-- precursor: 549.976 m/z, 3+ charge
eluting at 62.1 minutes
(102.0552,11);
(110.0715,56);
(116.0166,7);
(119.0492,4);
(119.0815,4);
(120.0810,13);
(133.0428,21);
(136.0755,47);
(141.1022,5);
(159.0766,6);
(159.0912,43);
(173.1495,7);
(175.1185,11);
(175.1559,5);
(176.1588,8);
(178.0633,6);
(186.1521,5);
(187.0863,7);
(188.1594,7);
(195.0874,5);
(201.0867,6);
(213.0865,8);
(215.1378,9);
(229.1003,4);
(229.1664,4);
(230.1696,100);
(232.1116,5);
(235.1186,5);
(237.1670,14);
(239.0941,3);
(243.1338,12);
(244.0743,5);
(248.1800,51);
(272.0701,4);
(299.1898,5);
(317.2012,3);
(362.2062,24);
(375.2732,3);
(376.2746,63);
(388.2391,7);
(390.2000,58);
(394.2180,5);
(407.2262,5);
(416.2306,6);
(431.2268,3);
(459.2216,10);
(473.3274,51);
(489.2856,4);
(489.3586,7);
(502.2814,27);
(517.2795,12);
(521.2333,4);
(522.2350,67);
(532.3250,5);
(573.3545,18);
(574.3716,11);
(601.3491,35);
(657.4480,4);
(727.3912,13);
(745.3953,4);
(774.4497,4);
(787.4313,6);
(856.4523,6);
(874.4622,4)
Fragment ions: 376.27 y1, 473.33 y2, 237.17 y2²⁺, 574.37 y3, 774.45 y5, 317.20 b1, 388.24 b2, 502.28 b4, 601.35 b5, 787.43 b6, 874.46 b7, 856.45 b7-H2O, 573.35 a5, 102.06 imm. E, 159.09 imm. W, 230.17 tag ion
Suggested sequence: (tmt)-SAGGVWSAETPK(tmt)
Confidence: almost certain, 99%
Mods: a TMT 6/10/11-plex tag on the N-terminus and a TMT 6/10/11-plex tag on K12; Formula: C68[13C]8H120N16[15N]2O22; Calculated mass: 1646.9034 Da; Share of listed intensity explained: 41%; Precursor neutral mass: 1646.906 Da; Cleavage: one end was not made by the enzyme

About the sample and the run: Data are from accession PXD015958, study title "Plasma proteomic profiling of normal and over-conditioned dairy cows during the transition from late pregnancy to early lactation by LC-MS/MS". The origin of the sample is Bos taurus. Sample conditions: strain: Holstein; material: blood plasma. Cleavage enzyme: trypsin. Run on Q Exactive Plus.